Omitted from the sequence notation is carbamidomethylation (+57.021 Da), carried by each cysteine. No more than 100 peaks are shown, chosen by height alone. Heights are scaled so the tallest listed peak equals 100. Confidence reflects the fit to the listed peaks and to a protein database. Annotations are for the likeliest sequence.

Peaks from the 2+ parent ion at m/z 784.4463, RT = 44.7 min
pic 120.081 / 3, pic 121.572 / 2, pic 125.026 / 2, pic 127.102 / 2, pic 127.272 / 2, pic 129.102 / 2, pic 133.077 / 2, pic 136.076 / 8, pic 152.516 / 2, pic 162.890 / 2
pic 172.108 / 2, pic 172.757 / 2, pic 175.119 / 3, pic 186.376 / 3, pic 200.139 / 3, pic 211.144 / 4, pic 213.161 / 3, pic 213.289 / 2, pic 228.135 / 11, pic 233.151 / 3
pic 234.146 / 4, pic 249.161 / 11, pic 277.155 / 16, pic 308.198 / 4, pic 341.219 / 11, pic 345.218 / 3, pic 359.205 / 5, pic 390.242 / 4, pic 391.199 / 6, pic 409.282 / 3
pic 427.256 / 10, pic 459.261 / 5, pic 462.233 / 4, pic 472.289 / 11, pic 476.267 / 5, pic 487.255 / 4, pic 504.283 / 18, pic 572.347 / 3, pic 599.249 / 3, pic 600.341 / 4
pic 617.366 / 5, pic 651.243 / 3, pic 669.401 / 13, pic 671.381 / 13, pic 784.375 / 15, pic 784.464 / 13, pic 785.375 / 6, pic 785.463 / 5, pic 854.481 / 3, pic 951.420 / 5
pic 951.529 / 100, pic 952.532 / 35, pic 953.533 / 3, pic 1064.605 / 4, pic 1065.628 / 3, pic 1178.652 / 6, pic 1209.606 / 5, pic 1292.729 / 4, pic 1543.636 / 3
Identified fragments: 175.12 (y1 +R), 359.21 (y3 +PS), 472.29 (y4 +I), 854.48 (y8), 951.53 (y9 +P), 476.27 (y9++), 1064.61 (y10 +I), 1178.65 (y11 +N), 277.16 (b2 +YL), 390.24 (b3 +L), 504.28 (b4 +N), 617.37 (b5 +I), 487.26 (b4-NH3), 600.34 (b5-NH3), 249.16 (a2), 200.14 (int. LN-CO), 211.14 (int. IP), 228.14 (int. LN), 341.22 (int. LLN), 136.08 (imm(Y)), 952.53 (y9 iso1), 953.53 (y9 iso2)
Possible identities:
#1 YLLNIPGPIDIPSR (prob. 0.99)
PTMs: none | Calculated monoisotopic mass: 1566.8770 Da | Backbone bonds with an ion: 8 of 13 | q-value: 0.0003 | From protein: Zinc finger C3H1 domain-containing protein (ZFC3H1, O60293) | Residues: 1716-1729 | Taxon: Homo sapiens | Precursor neutral mass: 1566.878 Da | Order taken from the database: Y1-L2, G7-D10, P12-S13

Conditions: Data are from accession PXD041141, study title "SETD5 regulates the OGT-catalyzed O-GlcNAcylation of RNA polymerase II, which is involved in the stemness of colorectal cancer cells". Source species: Homo sapiens. Sample details: strain: HEK293T; material: cells, anti-FLAG immunoprecipitate (SETD5 gel band); genotype: Flag-SETD5 and OGT overexpression; treatment: Thiamet-G (OGA inhibitor); extract: anti-FLAG immunoprecipitation, in-gel tryptic digest. Protease used: trypsin. MS/MS on Orbitrap Fusion Lumos, fragmentation by HCD.